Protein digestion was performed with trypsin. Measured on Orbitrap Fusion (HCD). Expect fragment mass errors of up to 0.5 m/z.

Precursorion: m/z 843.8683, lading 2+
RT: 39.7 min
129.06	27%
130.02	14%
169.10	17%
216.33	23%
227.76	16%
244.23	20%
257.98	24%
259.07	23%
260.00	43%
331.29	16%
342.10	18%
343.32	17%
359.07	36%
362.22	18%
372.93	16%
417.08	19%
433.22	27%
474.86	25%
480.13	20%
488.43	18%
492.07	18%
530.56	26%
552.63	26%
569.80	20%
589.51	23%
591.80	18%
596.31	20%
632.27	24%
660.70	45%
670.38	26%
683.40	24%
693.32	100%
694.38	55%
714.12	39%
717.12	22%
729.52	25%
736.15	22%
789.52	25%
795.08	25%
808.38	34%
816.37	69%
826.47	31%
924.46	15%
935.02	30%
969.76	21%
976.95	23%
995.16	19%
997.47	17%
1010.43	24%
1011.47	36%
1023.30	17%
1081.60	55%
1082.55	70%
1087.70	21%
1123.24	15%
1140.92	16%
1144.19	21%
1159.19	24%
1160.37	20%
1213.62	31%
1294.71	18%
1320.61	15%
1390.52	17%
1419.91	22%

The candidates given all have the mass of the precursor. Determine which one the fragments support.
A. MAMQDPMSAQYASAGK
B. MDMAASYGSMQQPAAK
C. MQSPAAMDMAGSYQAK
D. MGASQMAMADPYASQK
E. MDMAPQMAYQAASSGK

Candidate D.

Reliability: 0.99
Interpreted peaks: 693.32 y(6) | 694.38 y(6) isotope | 1081.60 y(10) | 260.00 b(3) | 714.12 y(13)²⁺ | 808.38 y(7) or b(8) | 129.06 y(1)-H2O | 433.22 y(4) | 1010.43 y(9) | 596.31 y(5) | 362.22 y(3)